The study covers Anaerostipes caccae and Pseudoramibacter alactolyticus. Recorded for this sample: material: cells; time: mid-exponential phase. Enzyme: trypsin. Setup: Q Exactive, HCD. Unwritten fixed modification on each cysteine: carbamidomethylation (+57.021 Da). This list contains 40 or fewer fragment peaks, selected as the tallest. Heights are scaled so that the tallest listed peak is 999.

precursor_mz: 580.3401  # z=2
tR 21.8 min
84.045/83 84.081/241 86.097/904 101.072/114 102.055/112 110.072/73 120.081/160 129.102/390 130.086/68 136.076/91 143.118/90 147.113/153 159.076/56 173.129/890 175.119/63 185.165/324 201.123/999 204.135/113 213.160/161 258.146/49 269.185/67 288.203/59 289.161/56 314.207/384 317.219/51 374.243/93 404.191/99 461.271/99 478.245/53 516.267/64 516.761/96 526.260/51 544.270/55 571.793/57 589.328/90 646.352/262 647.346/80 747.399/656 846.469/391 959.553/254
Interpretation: TVIVTGGASGIGK (prob. 0.99)
Elemental formula: C50H90N14O17
Monoisotopic mass: 1158.6608 Da
Precursor error: +4.1 ppm
Bonds covered: 10 of 12
Order not fixed by the main ion series: T1-V2, G7-A8
Peak labels: {"84.081": "immonium K-NH3", "86.097": "immonium L/I", "129.102": "y1-H2O", "130.086": "y1-NH3", "147.113": "y1", "159.076": "int(TG)", "173.129": "a2", "185.165": "int(VI-CO)", "201.123": "b2", "204.135": "y2", "213.160": "int(VI)", "258.146": "y6-NH3++", "314.207": "b3", "317.219": "y3", "374.243": "y4", "461.271": "y5", "589.328": "y7", "646.352": "y8", "747.399": "y9", "846.469": "y10", "959.553": "y11"}